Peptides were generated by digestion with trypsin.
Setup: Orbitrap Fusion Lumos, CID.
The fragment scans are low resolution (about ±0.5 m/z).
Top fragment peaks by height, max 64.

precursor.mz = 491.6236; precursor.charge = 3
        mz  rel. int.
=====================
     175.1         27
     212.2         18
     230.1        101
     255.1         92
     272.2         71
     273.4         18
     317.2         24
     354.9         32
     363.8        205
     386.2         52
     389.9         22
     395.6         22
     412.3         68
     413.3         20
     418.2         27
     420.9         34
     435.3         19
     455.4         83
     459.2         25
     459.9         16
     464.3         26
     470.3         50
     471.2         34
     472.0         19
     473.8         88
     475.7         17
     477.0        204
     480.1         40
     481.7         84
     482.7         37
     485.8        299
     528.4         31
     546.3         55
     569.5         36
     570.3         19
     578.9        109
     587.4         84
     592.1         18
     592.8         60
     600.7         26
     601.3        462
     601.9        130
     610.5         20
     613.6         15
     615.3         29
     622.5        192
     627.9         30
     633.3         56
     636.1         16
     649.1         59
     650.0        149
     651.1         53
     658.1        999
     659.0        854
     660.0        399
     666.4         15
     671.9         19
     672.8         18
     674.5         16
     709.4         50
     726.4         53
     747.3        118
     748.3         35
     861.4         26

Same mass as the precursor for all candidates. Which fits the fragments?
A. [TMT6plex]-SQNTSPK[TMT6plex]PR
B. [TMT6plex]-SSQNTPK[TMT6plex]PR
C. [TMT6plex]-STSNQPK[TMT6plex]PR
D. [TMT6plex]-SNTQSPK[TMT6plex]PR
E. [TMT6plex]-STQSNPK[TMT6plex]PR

Final answer: E, [TMT6plex]-STQSNPK[TMT6plex]PR.

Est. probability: 99%
Fragment assignments: y1 = 175.1, y2-NH3 = 255.1, y2 = 272.2, b1 = 317.2, y4²⁺ = 363.8, b2 = 418.2, y5²⁺ = 420.9, y6-H2O²⁺ = 455.4, y6²⁺ = 464.3, precursor-H2O³⁺ = 485.8, b3 = 546.3, y8²⁺ = 578.9, b7²⁺ = 601.3, b4 = 633.3, b8²⁺ = 650.0, y4-NH3 = 709.4, y4 = 726.4, b5 = 747.3, b5 isotope = 748.3